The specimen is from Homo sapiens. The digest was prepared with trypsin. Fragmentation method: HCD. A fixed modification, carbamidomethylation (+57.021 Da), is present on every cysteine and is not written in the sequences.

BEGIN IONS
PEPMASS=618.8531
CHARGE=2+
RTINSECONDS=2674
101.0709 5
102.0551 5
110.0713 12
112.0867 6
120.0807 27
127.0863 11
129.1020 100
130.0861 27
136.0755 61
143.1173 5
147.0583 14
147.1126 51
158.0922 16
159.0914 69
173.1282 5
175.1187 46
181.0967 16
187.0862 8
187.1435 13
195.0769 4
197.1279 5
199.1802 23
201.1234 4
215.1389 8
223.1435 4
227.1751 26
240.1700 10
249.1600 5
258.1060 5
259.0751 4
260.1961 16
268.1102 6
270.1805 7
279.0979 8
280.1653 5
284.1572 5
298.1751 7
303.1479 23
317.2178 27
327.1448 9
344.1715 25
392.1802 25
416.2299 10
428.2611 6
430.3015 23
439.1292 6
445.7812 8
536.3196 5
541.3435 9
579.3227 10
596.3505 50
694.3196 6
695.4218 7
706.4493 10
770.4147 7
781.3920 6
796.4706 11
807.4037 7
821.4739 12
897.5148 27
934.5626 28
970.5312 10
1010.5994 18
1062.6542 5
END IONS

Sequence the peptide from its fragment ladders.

The precursor sits at m/z 618.8531 with charge 2+, so the neutral mass is 1235.692 Da.

The y ladder begins at 19.018 (water plus a proton) and is read from the C-terminus:
y1 147.1126: +128.0948 = K
y2 260.1961: +113.0835 = L/I
y3 317.2178: +57.0217 = G
y4 430.3015: +113.0837 = L/I
y6 706.4493: +276.1478 = a mass that would fit L/I + Y
y7 821.4739: +115.0246 = D
y8 934.5626: +113.0887 = L/I
y9 1062.6542: +128.0916 = K
Delta (MH+ - last y): 174.04 = tentatively S + S

b series, reading in from the N-terminus, initial value a proton (1.007):
b? 303.1479: +302.1406 = an unread stretch
b? 416.2299: +113.0820 = L/I
b? 694.3196: +278.0897 = a mass that would fit D + Y, or F + M, or M + M(+15.99)
b? 807.4037: +113.0841 = L/I

b 694.3196 plus y 706.4493 differs from the neutral mass plus two protons by 163.06 = Y

The steps fix <174.04>KLDYLLGLK, where a mass stands for residues that they leave open. L stands for leucine or isoleucine, which have the same mass.

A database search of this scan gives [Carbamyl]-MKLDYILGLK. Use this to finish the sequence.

174.04: [Carbamyl]-M, 174.046 by calculation
Calculated mass 1235.695 Da; observed 1235.692 Da.

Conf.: very strong
Assignments: 129.1020 y1-H2O+ | 130.0861 y1-NH3+ | 136.0755 Y immonium | 147.0583 a1+ | 147.1126 y1+ | 260.1961 y2+ | 303.1479 b2+ | 317.2178 y3+ | 392.1802 int LDY | 416.2299 b3+ | 430.3015 y4+ | 694.3196 b5+ | 706.4493 y6+ | 807.4037 b6+ | 821.4739 y7+ | 934.5626 y8+ | 1062.6542 y9+